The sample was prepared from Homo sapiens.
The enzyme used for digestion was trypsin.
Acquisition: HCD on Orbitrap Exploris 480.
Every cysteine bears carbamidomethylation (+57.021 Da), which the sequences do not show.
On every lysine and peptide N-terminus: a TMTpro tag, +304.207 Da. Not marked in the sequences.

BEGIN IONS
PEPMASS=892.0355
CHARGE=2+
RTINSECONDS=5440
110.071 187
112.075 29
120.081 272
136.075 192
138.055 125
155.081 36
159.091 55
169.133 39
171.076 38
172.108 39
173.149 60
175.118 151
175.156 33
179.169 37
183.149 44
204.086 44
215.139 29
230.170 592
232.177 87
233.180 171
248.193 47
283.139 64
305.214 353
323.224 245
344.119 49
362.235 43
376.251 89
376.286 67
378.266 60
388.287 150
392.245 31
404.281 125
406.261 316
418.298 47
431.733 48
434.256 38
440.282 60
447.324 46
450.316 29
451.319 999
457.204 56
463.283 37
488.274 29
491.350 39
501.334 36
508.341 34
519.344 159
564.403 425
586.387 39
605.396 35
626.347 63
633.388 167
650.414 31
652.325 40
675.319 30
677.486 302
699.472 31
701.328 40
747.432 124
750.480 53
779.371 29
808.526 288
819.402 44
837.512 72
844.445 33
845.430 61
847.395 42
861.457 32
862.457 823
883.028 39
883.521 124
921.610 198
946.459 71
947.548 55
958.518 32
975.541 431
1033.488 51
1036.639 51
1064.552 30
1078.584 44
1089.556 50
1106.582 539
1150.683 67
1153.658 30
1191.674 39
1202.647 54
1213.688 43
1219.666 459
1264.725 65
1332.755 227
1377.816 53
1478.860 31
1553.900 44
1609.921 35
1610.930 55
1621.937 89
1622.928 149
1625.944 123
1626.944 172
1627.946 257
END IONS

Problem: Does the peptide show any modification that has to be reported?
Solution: No modification to report.

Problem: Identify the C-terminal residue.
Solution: Residue: lysine (K).

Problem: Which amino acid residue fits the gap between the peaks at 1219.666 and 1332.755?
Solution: The residue mass of leucine or isoleucine (L/I) is 113.084, which matches the gap of 113.089.

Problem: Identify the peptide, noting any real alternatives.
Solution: TLNNDIMLIK
Certainty: almost certain

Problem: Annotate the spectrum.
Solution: 451.319 y1+ +K | 564.403 y2+ +I | 677.486 y3+ +L | 808.526 y4+ +M | 921.610 y5+ +I | 1036.639 y6+ +D | 1150.683 y7+ +N | 1264.725 y8+ +N | 1377.816 y9+ +L | 406.261 b1+ +T | 519.344 b2+ +L | 633.388 b3+ +N | 747.432 b4+ +N | 862.457 b5+ +D | 975.541 b6+ +I | 1106.582 b7+ +M | 1219.666 b8+ +L | 1332.755 b9+ +I | 501.334 b2-H2O+ | 844.445 b5-H2O+ | 845.430 b5-NH3+ | 958.518 b6-NH3+ | 1089.556 b7-NH3+ | 1202.647 b8-NH3+ | 378.266 a1+ | 491.350 a2+ | 605.396 a3+ | 947.548 a6+ | 1078.584 a7+ | 1191.674 a8+ | 883.028 p-H2O++ | 883.521 p-NH3++ | 344.119 int NND | 457.204 int LNND | 305.214 cleaved tag